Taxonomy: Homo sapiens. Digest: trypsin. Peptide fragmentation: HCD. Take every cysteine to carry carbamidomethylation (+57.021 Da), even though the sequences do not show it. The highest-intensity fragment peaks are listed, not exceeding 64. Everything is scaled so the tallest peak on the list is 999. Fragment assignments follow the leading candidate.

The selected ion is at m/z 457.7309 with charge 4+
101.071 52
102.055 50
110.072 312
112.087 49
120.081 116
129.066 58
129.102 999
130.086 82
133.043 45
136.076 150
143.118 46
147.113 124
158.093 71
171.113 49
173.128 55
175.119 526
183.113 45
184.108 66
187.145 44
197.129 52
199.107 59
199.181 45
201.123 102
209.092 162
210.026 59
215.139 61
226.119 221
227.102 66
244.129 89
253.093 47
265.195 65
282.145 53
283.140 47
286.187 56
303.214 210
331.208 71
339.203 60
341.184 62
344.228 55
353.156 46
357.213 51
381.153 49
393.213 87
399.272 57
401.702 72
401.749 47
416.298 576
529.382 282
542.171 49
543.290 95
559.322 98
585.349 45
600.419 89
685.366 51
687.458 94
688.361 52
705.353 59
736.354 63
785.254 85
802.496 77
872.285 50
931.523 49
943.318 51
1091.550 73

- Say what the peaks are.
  [(101.071, "int GA-CO"), (102.055, "E immonium"), (110.072, "H immonium"), (112.087, "R-NH3 immonium"), (129.066, "int GA"), (133.043, "C(cam) immonium"), (143.118, "int LG-CO"), (158.093, "y1-NH3"), (171.113, "int LG"), (175.119, "y1"), (199.107, "b4-NH3 2+"), (226.119, "b2-H2O"), (227.102, "b2-NH3"), (244.129, "b2"), (253.093, "int DH"), (265.195, "y4 2+"), (286.187, "y2-NH3"), (303.214, "y2"), (339.203, "b3-H2O"), (344.228, "y6 2+"), (357.213, "b3"), (381.153, "b10 3+"), (399.272, "y3-NH3"), (416.298, "y3"), (529.382, "y4"), (600.419, "y5"), (687.458, "y6"), (736.354, "y13 2+"), (931.523, "y8"), (1091.550, "y9")]

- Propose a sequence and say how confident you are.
  DKLGADHCEDSAILKR - 0.98

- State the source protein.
  Nuclear pore membrane glycoprotein 210-like (NUP210L, Q5VU65), residues 1791 to 1806.

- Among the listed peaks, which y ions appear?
  y1, y2, y3, y4, y5, y6, y8, y9 and y13.

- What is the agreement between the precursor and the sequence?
  Error in ppm: 0.0 (calculated m/z 457.7309).

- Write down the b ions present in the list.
  b2, b3 and b10.